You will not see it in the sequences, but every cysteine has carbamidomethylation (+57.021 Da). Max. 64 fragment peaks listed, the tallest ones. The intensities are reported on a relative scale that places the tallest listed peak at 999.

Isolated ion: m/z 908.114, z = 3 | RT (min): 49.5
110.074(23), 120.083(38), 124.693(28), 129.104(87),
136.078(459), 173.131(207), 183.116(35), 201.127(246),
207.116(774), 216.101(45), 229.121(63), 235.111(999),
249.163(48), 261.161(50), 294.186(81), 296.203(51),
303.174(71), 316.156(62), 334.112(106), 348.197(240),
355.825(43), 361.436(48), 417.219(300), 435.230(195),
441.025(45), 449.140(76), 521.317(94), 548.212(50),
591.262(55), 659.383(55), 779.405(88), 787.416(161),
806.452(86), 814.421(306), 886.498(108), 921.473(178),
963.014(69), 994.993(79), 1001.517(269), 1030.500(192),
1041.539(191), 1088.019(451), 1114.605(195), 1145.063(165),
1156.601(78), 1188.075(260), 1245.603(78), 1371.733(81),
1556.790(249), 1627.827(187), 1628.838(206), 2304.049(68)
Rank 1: AYLSIDAM(ox)DVAGEQQLDVEHNLFK
Est. probability: 0.99
Modifications: oxidation on M8
Intensity explained: 83%
Cleavages seen: 15 of 23
Measured neutral mass: 2721.320 Da
Order taken from the database: A1-Y2, D9-V10, G12-Q15, E19-H20, N21-L22, F23-K24
Annotated peaks:
imm(H)	110.074
imm(F)	120.083
y1-H2O	129.104
imm(Y)	136.078
internal LS-CO	173.131
internal LS-H2O	183.116
internal LS	201.127
a2	207.116
internal ID	229.121
b2	235.111
y4^2+	261.161
y2	294.186
internal SID	316.156
internal DAM(ox)	334.112
b3	348.197
b4-H2O	417.219
b4	435.230
internal DAM(ox)D	449.140
y4	521.317
y6	787.416
y14^2+	814.421
y7	886.498
y16^2+	921.473
y17^2+	994.993
y8	1001.517
y18^2+	1030.500
y19^2+	1088.019
y9	1114.605
y21^2+	1188.075
y13	1556.790
y14	1627.827
y14 M+1	1628.838

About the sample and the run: Taxon: Homo sapiens. Ions fragmented via HCD.